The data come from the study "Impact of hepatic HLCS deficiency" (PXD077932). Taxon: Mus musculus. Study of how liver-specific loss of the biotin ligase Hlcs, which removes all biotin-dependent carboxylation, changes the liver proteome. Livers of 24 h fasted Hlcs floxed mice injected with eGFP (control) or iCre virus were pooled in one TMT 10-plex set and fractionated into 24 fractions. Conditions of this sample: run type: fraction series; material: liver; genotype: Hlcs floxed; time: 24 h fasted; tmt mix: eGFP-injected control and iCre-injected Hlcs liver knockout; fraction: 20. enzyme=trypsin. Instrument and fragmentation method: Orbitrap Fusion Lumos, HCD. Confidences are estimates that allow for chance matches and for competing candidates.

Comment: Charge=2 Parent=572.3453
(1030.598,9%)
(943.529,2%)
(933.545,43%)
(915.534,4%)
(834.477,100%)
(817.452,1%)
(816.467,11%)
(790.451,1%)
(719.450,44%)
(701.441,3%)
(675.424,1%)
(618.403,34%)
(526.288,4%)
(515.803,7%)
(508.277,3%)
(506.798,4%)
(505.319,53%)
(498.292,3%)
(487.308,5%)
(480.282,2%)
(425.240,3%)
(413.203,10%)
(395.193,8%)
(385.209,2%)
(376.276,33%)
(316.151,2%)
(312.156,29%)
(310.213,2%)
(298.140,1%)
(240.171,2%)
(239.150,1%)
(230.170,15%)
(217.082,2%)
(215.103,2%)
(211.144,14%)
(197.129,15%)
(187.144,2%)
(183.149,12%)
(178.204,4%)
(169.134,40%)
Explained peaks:
376.276: y1+ +K[TMT6plex]
505.319: y2+ +E
618.403: y3+ +L
719.450: y4+ +T
834.477: y5+ +D
933.545: y6+ +V
1030.598: y7+ +P
515.803: y7++
211.144: b2+ +IP
310.213: b3+ +V
425.240: b4+ +D
526.288: b5+ +T
487.308: y2-H2O+
701.441: y4-H2O+
816.467: y5-H2O+
817.452: y5-NH3+
915.534: y6-H2O+
506.798: y7-H2O++
508.277: b5-H2O+
183.149: a2+
498.292: a5+
169.134: int. PV-CO
197.129: int. PV
215.103: int. VD
217.082: int. DT
298.140: int. VDT-H2O
312.156: int. PVD
316.151: int. VDT
413.203: int. PVDT
230.170: intact tag
Best candidate: IPVDTLEK[TMT6plex] (99%)
PTMs: a TMT 6/10/11-plex tag on K8
Chemical formula: C49[13C]4H91N10[15N]O16
Error: +0.9 ppm
Share of listed intensity explained: 95%
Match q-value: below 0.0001
Observed mass: 1142.676 Da
Residues the ladder does not order: none